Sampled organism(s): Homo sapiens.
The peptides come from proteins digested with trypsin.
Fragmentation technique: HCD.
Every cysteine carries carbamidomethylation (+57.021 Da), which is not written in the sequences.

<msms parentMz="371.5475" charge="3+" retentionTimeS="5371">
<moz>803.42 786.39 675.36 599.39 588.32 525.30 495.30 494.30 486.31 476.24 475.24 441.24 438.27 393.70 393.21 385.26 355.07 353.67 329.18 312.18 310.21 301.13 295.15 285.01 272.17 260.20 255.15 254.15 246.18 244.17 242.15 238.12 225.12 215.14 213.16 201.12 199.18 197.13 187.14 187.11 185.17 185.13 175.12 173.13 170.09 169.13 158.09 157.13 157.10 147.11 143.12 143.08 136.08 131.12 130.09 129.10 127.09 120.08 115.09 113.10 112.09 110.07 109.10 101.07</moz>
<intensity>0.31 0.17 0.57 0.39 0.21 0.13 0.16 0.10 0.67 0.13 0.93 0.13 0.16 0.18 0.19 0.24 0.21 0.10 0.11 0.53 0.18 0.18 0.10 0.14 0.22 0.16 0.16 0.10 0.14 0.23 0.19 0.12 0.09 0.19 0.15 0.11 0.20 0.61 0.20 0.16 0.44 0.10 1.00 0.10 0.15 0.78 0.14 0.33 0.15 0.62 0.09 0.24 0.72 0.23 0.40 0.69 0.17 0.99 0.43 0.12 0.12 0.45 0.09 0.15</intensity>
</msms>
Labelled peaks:
175.12,y1
312.18,y2
475.24,y3
238.12,y3++
588.32,y4
675.36,y5
803.42,y6
197.13,b2
310.21,b3
438.27,b4
525.30,b5
158.09,y1-NH3
295.15,y2-NH3
786.39,y6-NH3
393.21,y6-H2O++
393.70,y6-NH3++
169.13,a2
173.13,SL-CO internal
185.17,VL-CO internal
201.12,SL internal
213.16,VL internal
242.15,LQ internal
301.13,YH internal
329.18,LQS internal
101.07,imm(Q)
110.07,imm(H)
112.09,imm(R-NH3)
136.08,imm(Y)
Candidate peptides:
#1 PVLQSLYHR, 99%
Chemical formula: C51H81N15O13; Calculated monoisotopic mass: 1111.6138 Da; Mass error: +6.1 ppm; Bonds covered: 7 of 8; Protein match: Brefeldin A-inhibited guanine nucleotide-exchange protein 3 (ARFGEF3, Q5TH69); Position in protein: 341-349; Precursor neutral mass: 1111.621 Da